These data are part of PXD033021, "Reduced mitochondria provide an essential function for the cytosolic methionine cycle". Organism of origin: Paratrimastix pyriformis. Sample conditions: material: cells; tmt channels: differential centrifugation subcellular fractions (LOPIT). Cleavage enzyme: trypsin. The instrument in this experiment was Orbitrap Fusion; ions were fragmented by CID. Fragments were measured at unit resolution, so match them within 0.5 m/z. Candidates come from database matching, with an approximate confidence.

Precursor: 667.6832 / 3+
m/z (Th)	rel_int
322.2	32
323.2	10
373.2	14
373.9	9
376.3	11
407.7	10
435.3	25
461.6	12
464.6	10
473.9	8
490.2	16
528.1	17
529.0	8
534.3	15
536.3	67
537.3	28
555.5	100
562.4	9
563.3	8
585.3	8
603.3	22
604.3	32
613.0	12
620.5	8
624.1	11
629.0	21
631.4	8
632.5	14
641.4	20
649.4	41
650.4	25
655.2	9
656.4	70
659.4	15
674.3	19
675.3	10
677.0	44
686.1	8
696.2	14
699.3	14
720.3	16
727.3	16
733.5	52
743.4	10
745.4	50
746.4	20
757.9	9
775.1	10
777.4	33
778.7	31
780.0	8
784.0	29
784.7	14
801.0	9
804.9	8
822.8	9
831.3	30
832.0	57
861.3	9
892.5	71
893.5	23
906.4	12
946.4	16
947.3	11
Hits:
* (tmt)-MLEAASNYDGALTIFR (near certain, 99%)
Modified residues: a TMT 6/10/11-plex tag on the N-terminus; Elemental formula: C86[13C]4H142N21[15N]O27S; Mass error: +1.9 ppm; Matched intensity: 62%; Backbone bonds with an ion: 11 of 15; Protein: Uncharacterized protein (PAPYR_2284, A0ABQ8USD0); Location: 862-877; Taxon: Paratrimastix pyriformis; Observed mass: 2000.028 Da; Order not fixed by the main ion series: M1-E3, S6-N7, F15-R16
What each peak is:
322.2  y2
435.3  y3
536.3  y4
649.4  y5
720.3  y6
777.4  y7
892.5  y8
629.0  y11++
603.3  b3
674.3  b4
745.4  b5
946.4  b7
473.9  b7++
555.5  b8++
613.0  b9++
641.4  b10++
677.0  b11++
733.5  b12++
784.0  b13++
631.4  y5-H2O
656.4  b4-H2O
775.1  b13-H2O++
585.3  y10++ or b3-H2O
537.3  y4 iso1
675.3  b4 iso1
746.4  b5 iso1
893.5  y8 iso1
947.3  b7 iso1